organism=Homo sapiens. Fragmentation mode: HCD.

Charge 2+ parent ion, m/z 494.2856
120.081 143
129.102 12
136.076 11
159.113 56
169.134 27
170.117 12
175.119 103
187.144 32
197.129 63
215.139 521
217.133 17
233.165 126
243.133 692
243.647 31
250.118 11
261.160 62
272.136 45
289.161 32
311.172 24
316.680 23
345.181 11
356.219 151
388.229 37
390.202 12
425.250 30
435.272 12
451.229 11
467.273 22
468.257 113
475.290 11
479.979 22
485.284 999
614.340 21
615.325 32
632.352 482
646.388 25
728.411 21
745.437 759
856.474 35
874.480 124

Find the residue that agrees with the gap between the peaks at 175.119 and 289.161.
A gap of 114.042 fits asparagine (N), residue mass 114.043.

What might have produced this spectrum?
LELFPVNR - firm, 99%

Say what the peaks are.
| m/z | ion |
|---|---|
| 120.081 | imm(F) |
| 169.134 | int PV-CO |
| 175.119 | y1 |
| 197.129 | int PV |
| 215.139 | a2 |
| 233.165 | int LF-CO |
| 243.133 | b2 |
| 261.160 | int LF |
| 272.136 | y2-NH3 |
| 289.161 | y2 |
| 311.172 | int PVN |
| 316.680 | y5(2+) |
| 356.219 | b3 |
| 388.229 | y3 |
| 390.202 | int ELF |
| 467.273 | y4-H2O |
| 468.257 | y4-NH3 |
| 485.284 | y4 |
| 615.325 | y5-NH3 |
| 632.352 | y5 |
| 728.411 | y6-NH3 |
| 745.437 | y6 |
| 856.474 | y7-H2O |
| 874.480 | y7 |